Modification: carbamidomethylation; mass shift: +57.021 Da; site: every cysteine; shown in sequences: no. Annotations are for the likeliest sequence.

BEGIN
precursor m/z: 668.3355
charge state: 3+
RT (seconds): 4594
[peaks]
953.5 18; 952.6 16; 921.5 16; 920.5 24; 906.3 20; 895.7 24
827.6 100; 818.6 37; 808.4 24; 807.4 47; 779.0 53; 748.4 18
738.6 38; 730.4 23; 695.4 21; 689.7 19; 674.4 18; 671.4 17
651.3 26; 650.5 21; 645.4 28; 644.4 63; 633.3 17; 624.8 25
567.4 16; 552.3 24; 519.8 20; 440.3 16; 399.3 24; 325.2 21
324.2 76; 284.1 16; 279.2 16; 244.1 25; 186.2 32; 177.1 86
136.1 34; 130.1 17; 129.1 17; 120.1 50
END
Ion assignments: [(129.1, "y1-H2O"), (130.1, "y1-NH3"), (136.1, "imm(Y)"), (284.1, "b2-NH3"), (644.4, "y5"), (645.4, "y5 M+1"), (671.4, "b6"), (807.4, "y6"), (808.4, "y6 M+1"), (920.5, "y7"), (921.5, "y7 M+1")]
First choice: WNALDAPDSLLYPWDVK
ID confidence: very likely, 90%
Competing matches: none found
Theoretical neutral mass: 2001.9836 Da | Error: +0.5 ppm | Backbone bonds with an ion: 4 of 16

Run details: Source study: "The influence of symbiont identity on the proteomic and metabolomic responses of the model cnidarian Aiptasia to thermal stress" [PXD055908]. In terms of species, the sample is from Exaiptasia diaphana. The sample: material: host tissue fraction (symbionts removed). The protein sample was treated with trypsin for digestion. Acquired on Orbitrap Fusion Lumos with HCD. Fragments were measured at unit resolution, so match them within 0.5 m/z.